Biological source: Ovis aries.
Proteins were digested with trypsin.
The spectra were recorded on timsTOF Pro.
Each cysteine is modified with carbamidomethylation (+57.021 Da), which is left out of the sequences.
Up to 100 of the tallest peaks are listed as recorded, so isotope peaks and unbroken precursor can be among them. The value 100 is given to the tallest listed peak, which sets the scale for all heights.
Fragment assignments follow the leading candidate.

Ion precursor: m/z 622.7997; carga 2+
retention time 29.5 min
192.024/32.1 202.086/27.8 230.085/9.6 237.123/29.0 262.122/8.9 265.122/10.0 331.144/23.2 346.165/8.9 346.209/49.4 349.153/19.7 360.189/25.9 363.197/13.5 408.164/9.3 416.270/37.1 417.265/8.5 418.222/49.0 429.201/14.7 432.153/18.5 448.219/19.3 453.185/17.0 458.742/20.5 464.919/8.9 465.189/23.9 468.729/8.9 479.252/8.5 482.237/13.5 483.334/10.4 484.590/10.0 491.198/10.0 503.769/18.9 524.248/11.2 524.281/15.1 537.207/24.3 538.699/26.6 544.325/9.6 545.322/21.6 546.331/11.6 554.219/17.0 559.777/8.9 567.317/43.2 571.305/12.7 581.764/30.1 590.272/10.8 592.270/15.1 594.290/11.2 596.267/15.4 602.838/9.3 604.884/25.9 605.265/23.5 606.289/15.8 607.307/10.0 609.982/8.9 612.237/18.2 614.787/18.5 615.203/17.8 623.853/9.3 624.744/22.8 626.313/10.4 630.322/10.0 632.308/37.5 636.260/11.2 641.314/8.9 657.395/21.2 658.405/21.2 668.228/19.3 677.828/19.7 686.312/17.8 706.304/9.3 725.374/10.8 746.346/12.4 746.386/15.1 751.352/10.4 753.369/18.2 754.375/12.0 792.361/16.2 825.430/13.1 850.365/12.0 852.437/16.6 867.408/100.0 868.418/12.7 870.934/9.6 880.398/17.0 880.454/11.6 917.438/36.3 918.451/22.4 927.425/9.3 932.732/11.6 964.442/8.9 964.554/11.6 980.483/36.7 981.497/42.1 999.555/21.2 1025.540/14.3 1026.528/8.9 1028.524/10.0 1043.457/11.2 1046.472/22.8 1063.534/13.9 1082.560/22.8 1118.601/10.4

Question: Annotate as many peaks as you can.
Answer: 237.123: a2; 265.122: b2; 346.209: y3; 360.189: b3-H2O; 482.237: y8-NH3^2; 606.289: y5; 753.369: y6; 754.375: y6 isotope; 850.365: y7-NH3; 867.408: y7; 868.418: y7 isotope; 980.483: y8; 1063.534: y9-H2O

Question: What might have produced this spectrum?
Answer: YTLNFEMAQK (prob. 99%)

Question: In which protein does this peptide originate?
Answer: Versican core protein (JEQ12_017076, A0A836AHN1), residues 219 to 228; number of other genes with the same peptide: 1.

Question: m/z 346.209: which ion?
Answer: m/z 346.209 = y3; the last 3 residues (AQK), charge 1+.